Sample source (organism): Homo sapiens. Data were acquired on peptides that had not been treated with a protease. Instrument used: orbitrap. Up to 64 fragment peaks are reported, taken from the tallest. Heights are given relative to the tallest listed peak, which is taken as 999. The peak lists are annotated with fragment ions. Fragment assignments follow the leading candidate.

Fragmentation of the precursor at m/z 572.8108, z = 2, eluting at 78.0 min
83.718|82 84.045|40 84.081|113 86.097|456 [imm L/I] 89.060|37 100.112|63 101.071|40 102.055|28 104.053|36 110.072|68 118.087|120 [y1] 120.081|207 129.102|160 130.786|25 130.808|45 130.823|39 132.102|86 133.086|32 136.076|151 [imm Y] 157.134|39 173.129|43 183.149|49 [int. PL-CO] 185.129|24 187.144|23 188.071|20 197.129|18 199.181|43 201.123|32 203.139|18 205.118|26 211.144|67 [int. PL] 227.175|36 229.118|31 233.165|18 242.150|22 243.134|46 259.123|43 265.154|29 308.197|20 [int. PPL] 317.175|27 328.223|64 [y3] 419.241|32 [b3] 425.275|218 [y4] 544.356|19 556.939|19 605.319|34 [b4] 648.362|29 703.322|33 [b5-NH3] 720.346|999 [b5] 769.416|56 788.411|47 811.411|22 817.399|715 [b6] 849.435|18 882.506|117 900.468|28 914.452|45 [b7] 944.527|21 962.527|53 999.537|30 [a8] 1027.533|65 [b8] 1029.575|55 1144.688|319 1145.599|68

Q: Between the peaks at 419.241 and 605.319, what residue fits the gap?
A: A gap of 186.078 fits tryptophan (W), residue mass 186.079.

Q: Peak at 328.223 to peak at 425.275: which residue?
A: With a residue mass of 97.053, proline (P) matches the gap of 97.052.

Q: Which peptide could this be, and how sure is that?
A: RVYWDPPLV (prob. 0.99)

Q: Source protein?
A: Sushi repeat-containing protein SRPX2 (SRPX2, O60687), residues 202 to 210.

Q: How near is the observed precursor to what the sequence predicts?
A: Expected m/z 572.8111; deviation -0.6 ppm.